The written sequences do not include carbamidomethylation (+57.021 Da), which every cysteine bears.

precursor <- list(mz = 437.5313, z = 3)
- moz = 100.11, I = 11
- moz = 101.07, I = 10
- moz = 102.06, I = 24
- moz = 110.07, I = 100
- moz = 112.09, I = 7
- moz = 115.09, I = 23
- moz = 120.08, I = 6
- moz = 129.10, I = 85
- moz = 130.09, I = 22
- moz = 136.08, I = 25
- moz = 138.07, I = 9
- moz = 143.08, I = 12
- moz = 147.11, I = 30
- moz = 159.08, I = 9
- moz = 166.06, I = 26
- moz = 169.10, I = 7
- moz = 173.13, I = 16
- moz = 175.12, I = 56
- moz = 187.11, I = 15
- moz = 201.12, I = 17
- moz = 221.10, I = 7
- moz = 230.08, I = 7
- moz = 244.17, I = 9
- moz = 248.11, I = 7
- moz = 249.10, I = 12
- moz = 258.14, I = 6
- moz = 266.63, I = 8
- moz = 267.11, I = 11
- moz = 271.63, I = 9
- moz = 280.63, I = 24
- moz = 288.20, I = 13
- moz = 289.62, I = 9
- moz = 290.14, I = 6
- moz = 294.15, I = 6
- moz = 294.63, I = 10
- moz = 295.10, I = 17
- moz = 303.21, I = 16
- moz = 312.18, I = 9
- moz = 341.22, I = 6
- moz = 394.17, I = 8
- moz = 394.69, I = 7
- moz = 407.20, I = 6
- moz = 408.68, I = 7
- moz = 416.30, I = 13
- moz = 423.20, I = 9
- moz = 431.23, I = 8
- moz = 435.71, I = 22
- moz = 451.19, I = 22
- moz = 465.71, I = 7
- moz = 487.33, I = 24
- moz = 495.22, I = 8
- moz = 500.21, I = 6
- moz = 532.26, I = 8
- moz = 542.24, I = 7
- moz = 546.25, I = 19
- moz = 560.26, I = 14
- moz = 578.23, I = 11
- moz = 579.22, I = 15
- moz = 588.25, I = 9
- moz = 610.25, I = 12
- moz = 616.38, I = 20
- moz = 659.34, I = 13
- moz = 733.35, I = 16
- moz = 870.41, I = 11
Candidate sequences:
#1 [Formyl]-HEVGHIDNSM[Oxidation]K (medium)
Measured neutral mass: 1309.572 Da
Ion assignments:
imm(E): 102.06
imm(H): 110.07
y1-H2O: 129.10
y1-NH3: 130.09
a1: 138.07
y1: 147.11
b1: 166.06
y4(2+): 248.11
a2: 267.11
y2: 294.15
b5(2+): 294.63
b2: 295.10
b3: 394.17
b7(2+): 408.68
a4: 423.20
y4-CH4SO: 431.23
b4: 451.19
b8(2+): 465.71
y4: 495.22
b9-H2O(2+): 500.21
y5-CH4SO: 546.25
a5: 560.26
b5: 588.25
y5: 610.25
y6-CH4SO: 659.34

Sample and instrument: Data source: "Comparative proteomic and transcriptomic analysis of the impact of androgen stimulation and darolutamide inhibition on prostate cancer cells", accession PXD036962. The sample was taken from Homo sapiens. The sample: strain: VCaP; material: prostate cancer cell line. The peptides come from proteins digested with trypsin. The spectra come from Q Exactive Plus, and fragmentation was by HCD.